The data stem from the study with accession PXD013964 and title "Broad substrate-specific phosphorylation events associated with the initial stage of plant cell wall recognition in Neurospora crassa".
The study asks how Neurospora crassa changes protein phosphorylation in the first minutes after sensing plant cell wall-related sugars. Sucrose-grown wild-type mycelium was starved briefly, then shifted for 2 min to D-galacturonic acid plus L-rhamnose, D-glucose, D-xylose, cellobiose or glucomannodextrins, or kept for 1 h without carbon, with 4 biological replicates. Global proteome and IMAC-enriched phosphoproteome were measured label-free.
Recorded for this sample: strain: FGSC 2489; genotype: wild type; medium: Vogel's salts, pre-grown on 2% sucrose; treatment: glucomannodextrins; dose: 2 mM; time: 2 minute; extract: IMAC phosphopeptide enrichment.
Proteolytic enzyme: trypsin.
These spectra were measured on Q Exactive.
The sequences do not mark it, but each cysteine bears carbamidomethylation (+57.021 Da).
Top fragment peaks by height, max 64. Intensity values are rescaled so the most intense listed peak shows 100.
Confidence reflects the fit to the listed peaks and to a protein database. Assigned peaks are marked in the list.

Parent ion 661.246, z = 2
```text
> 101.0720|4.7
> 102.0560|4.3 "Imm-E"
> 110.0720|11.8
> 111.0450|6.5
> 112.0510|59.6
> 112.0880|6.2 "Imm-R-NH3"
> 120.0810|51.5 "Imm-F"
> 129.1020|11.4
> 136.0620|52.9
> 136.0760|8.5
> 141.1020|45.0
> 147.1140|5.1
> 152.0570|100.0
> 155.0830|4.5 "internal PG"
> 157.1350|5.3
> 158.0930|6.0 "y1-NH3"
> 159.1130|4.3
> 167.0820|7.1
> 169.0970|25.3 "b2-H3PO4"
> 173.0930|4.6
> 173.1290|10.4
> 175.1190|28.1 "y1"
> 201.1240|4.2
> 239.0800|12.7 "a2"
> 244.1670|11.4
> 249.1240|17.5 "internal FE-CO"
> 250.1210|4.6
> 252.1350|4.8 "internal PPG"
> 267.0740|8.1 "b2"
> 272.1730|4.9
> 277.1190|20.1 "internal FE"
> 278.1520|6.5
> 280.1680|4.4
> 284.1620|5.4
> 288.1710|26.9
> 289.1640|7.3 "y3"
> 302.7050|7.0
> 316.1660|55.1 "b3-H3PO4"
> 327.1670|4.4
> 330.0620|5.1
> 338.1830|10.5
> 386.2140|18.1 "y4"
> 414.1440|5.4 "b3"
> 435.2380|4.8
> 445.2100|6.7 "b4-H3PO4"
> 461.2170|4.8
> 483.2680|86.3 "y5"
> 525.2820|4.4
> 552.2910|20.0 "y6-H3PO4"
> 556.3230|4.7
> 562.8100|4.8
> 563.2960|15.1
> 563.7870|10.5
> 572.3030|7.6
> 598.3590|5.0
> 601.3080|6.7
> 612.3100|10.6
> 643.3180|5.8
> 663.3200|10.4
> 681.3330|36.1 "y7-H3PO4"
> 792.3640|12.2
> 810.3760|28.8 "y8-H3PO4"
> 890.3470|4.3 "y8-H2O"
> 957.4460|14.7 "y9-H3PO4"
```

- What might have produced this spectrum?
    S(ph)VFEES(ph)PPGGR | 99%

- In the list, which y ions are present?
  y1, y3, y4 and y5.